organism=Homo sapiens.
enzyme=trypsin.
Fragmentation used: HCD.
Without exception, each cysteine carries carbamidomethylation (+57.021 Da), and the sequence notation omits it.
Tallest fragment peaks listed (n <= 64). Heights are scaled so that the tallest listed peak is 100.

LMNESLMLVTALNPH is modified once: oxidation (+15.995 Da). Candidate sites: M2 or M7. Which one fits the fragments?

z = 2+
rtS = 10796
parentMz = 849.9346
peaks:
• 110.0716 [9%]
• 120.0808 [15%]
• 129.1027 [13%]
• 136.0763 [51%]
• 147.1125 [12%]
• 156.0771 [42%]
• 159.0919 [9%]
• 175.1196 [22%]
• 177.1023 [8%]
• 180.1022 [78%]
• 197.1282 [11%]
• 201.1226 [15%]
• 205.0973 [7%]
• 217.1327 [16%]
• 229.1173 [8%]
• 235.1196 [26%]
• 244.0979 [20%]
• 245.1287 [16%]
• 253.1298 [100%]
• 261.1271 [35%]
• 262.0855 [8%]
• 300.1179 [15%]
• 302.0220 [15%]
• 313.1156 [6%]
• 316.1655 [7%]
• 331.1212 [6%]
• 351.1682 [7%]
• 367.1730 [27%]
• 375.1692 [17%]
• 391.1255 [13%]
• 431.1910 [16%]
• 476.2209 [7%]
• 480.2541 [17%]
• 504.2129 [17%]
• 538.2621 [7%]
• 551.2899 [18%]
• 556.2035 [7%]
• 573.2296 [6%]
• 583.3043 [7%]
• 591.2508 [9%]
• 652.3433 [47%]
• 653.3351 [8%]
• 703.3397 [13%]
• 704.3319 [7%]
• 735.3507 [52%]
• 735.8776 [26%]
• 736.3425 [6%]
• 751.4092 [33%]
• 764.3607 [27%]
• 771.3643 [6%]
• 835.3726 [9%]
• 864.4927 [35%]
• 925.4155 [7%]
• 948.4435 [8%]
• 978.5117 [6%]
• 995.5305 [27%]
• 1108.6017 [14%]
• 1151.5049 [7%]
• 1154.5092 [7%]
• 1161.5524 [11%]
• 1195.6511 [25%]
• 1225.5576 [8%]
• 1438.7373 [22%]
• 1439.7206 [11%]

LM(ox)NESLMLVTALNPH, modified at M2. There is a fit between b2 at 261.1271, y9 at 995.5305 and y11 at 1195.6511 and M2, and none between b2 at 261.1271, y9 at 995.5305 and y11 at 1195.6511 and M7.

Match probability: 0.99
Matched peaks:
- y2, 253.1298
- y6, 652.3433
- y1, 156.0771
- b2, 261.1271
- y8, 864.4927
- y7, 751.4092
- y9, 995.5305
- y3, 367.1730
- y2-18, 235.1196
- y11, 1195.6511
- y13, 1438.7373
- y5, 551.2899
- b3, 375.1692
- y4, 480.2541
- b4, 504.2129
- internal SL, 201.1226
- internal M(ox)NE, 391.1255
- b2-64, 197.1282
- immonium H, 110.0716
- b5, 591.2508
- b7, 835.3726
- b8, 948.4435
- internal M(ox)N, 262.0855
- b6, 704.3319
- a4, 476.2209
- y9-17, 978.5117
- b5-18, 573.2296